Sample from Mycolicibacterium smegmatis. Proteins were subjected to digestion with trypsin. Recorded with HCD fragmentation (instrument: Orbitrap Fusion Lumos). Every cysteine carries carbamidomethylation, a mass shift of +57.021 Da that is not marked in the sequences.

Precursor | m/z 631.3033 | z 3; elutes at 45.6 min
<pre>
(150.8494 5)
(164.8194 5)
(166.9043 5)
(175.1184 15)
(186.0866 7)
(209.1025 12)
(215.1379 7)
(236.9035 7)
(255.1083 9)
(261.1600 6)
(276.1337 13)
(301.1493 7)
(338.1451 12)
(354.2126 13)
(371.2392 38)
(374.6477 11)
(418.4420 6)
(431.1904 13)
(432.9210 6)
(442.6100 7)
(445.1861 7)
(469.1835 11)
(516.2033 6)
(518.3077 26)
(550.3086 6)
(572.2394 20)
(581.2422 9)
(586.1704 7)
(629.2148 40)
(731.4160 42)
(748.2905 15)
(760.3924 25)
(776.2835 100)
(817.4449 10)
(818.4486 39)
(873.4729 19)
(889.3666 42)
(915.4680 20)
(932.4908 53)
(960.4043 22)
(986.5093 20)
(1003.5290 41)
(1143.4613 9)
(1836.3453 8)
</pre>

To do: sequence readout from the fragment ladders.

Precursor (3+) at m/z 631.3033: neutral mass 1890.888 Da.

y ladder (C-terminus first), start = water + proton (19.018):
y1 175.1184: +156.1006 = R
y3 371.2392: +196.1208 = a gap (could be P + V, in either order)
y4 518.3077: +147.0685 = F
y6 731.4160: +213.1083 = a gap (could be G + R, or N + V, in either order)
y7 818.4486: +87.0326 = S
y8 932.4908: +114.0422 = N
y9 1003.5290: +71.0382 = A
Going from the last y ion to the whole peptide (MH+): 888.37 = an unresolved gap

Starting from a proton (1.007), the b series reads from the N-terminus:
b2 209.1025: +208.0952 = a gap (could be A + H, in either order)
b3 338.1451: +129.0426 = E
b4 469.1835: +131.0384 = M
b5 629.2148: +160.0313 = C(+57.02)
b6 776.2835: +147.0687 = F
b7 889.3666: +113.0831 = L/I
b8 960.4043: +71.0377 = A

So far the sequence reads [208.0952 Da]EMCFLANS[213.1083 Da]F[196.1208 Da]R, with masses in place of the unread parts. L is written for L/I.

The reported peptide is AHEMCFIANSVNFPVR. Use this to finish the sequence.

AH weighs 208.096, for the gap of 208.0952.
VN weighs 213.111, for the gap of 213.1083.
PV weighs 196.121, for the gap of 196.1208.
Total: 1890.887 Da calculated, 1890.888 Da from the precursor.

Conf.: 99%
Assignments:
175.1184	y(1)
371.2392	y(3)
518.3077	y(4)
731.4160	y(6)
818.4486	y(7)
932.4908	y(8)
1003.5290	y(9)
209.1025	b(2)
338.1451	b(3)
469.1835	b(4)
629.2148	b(5)
776.2835	b(6)
889.3666	b(7)
445.1861	b(7)++
960.4043	b(8)
581.2422	b(10)++
354.2126	y(3)-NH3
915.4680	y(8)-NH3
986.5093	y(9)-NH3
1143.4613	b(10)-H2O
572.2394	b(10)-H2O++
748.2905	a(6)
186.0866	int(AN)
261.1600	int(FI)
301.1493	int(NSV)